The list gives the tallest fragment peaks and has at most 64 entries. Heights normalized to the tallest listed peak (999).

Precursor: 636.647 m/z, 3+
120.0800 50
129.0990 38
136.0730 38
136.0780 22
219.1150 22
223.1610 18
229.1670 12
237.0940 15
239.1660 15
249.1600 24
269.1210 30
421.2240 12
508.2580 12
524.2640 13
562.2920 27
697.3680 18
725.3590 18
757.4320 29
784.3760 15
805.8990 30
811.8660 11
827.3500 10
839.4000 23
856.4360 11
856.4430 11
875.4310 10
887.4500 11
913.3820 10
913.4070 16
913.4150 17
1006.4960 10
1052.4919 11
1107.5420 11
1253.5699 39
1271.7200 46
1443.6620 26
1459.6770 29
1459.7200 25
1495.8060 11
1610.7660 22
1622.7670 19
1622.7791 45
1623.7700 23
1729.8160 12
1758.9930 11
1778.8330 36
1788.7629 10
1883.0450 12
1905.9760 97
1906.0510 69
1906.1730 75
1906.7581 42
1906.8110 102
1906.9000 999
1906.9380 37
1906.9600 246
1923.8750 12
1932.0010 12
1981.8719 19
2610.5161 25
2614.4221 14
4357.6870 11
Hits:
  ERYIYNREEFARFD	0.99
PTMs: none | Molecular formula: C86H122N24O26 | Theoretical neutral mass: 1906.8962 Da | Matched intensity: 18% | Cleavages seen: 11 of 13 | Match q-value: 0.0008 | From protein: HLA class II histocompatibility antigen, DP beta 1 chain (HLA-DPB1, P04440) | Species: Homo sapiens
Fragment annotation:
| m/z | ion |
|---|---|
| 219.1150 | y3++ |
| 508.2580 | y4+ |
| 784.3760 | y6+ |
| 913.4070 | y7+ |
| 1459.6770 | y11+ |
| 1622.7670 | y12+ |
| 811.8660 | y12++ |
| 1778.8330 | y13+ |
| 562.2920 | b4+ |
| 725.3590 | b5+ |
| 839.4000 | b6+ |
| 1253.5699 | b9+ |
| 1052.4919 | y8-NH3+ |
| 269.1210 | b2-NH3+ |
| 1107.5420 | b8-NH3+ |
| 1610.7660 | b12-NH3+ |
| 805.8990 | b12-NH3++ |
| 421.2240 | a3+ |
| 697.3680 | a5+ |
| 120.0800 | immonium F |
| 136.0780 | immonium Y |
| 1623.7700 | y12+ 13C |

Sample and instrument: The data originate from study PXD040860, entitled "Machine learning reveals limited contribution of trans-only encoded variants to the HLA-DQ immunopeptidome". Sample origin: Homo sapiens. Recorded for this sample: run type: fraction series; strain: IHW09061; material: HLA-homozygous B lymphoblastoid cells; medium: RPMI with 15% fetal bovine serum and sodium pyruvate; extract: HLA-DQ-bound peptides (SPVL3 antibody affinity eluate); fraction: RP-HPLC fraction 21. Digestion protocol: none (no protease). The instrument in this experiment was TripleTOF 5600.